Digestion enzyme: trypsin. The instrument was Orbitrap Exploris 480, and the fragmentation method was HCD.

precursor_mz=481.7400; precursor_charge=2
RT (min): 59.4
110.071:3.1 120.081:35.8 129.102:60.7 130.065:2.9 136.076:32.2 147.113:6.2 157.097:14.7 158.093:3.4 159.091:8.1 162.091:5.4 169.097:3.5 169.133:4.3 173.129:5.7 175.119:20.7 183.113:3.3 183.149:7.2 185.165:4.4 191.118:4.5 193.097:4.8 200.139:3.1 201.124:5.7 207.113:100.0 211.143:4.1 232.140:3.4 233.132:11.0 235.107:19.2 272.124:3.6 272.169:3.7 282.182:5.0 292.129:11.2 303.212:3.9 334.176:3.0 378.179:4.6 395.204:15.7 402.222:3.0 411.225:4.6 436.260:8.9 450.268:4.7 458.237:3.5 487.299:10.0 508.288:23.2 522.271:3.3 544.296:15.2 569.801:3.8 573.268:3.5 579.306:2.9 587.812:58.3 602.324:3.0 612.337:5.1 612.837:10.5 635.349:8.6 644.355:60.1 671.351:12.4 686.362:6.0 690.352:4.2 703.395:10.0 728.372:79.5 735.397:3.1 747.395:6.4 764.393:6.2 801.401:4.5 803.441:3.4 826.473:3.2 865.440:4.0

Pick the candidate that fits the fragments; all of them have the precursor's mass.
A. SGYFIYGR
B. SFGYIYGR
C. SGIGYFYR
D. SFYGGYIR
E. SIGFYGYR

Select B (SFGYIYGR).

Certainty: confident, 99%
Fragment annotation: 120.081 immonium F; 136.076 immonium Y; 158.093 y1-17; 175.119 y1; 207.113 a2; 232.140 y2; 235.107 b2; 292.129 b3; 334.176 int GYI; 378.179 y3-17; 395.204 y3; 508.288 y4; 671.351 y5; 728.372 y6